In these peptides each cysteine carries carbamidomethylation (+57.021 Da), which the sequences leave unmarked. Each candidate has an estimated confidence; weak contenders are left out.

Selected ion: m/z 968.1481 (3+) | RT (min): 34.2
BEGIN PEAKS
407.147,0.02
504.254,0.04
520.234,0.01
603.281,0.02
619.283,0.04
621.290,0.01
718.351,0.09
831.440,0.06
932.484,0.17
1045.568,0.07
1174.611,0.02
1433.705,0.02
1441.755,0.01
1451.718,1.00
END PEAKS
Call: ELYMALEKGSDTLLDTTDAVGRFSNR
Confidence in the match: 60%
Fragment matches:
BEGIN PEAKS
407.147,0.02 = ?
504.254,0.04 = ?
520.234,0.01 = ?
603.281,0.02 = ?
619.283,0.04 = b11++
621.290,0.01 = ?
718.351,0.09 = ?
831.440,0.06 = ?
932.484,0.17 = ?
1045.568,0.07 = ?
1174.611,0.02 = y22-H2O++
1433.705,0.02 = b13-H2O
1441.755,0.01 = ?
1451.718,1.00 = b13
END PEAKS

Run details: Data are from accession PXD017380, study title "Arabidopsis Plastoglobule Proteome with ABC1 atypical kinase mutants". The sample comes from Arabidopsis thaliana. Sample conditions: strain: Col-0; time: 2.5 weeks growth; medium: soil, 16 hour photoperiod. Proteolysis was carried out with trypsin. Acquisition instrument: Q Exactive.